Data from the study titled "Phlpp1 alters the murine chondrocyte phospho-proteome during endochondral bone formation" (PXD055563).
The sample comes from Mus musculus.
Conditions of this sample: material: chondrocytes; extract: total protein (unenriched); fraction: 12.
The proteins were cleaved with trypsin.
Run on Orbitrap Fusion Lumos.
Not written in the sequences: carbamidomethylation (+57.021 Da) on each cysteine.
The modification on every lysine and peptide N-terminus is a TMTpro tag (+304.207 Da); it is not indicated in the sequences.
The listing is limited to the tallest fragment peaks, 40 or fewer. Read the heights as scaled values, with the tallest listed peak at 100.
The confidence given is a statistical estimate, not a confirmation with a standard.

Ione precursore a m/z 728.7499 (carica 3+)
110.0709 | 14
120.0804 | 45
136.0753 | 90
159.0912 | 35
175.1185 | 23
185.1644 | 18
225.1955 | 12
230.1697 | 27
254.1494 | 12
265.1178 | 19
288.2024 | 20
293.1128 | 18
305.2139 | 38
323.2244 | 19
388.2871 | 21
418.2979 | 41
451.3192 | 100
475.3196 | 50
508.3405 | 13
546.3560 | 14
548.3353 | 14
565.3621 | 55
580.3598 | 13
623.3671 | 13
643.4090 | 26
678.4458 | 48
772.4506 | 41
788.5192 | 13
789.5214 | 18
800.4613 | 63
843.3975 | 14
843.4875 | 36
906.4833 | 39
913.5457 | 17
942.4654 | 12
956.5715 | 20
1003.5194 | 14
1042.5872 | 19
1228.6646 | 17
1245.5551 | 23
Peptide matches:
1. GIPAEALWELPSLQSLR (98%)
Molecular formula: C94[13C]7H163N23[15N]2O28
Calculated mass: 2183.2275 Da
Bonds covered: 10 of 16
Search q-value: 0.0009
Taxon: Mus musculus
Residues whose order the peaks leave open: G1-I2, P3-A4, P11-S15
Peaks accounted for: 159.0912 [immonium W] | 175.1185 [y1] | 288.2024 [y2] | 305.2139 [cleaved tag] | 475.3196 [b2] | 643.4090 [b4] | 772.4506 [b5] | 800.4613 [y7] | 843.4875 [b6] | 913.5457 [y8] | 956.5715 [b7] | 1042.5872 [y9] | 1228.6646 [y10]